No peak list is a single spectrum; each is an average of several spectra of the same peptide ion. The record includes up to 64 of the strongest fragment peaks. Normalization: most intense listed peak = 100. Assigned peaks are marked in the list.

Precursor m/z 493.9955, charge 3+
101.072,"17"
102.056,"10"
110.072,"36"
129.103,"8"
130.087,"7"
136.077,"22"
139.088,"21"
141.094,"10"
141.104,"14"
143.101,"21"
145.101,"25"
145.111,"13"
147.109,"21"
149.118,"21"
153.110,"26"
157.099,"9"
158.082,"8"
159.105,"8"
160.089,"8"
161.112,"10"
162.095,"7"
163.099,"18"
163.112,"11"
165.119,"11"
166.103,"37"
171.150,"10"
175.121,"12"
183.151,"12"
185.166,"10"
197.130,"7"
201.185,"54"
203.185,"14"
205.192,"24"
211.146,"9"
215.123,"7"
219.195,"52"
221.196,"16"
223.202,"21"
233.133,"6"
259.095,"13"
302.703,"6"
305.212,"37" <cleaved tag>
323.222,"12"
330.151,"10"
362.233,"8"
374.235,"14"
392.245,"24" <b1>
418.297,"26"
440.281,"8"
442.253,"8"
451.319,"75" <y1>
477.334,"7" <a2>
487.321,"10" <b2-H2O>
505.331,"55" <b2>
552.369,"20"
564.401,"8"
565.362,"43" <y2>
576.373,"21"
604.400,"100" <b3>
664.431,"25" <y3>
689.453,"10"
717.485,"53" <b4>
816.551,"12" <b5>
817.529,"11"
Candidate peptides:
#1 [+304.2054]-SLVIVVNK[+304.2054] (near certain)
Modifications: an iTRAQ 8-plex tag on the N-terminus and an iTRAQ 8-plex tag on K8; Chemical formula: C54[13C]14H122N16[15N]2O17; Theoretical neutral mass: 1478.9646 Da; Cleavages seen: 7 of 7; Taxon: Escherichia coli; Residues the ladder does not order: none

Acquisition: Derived from Escherichia coli. Fragmentation method: HCD.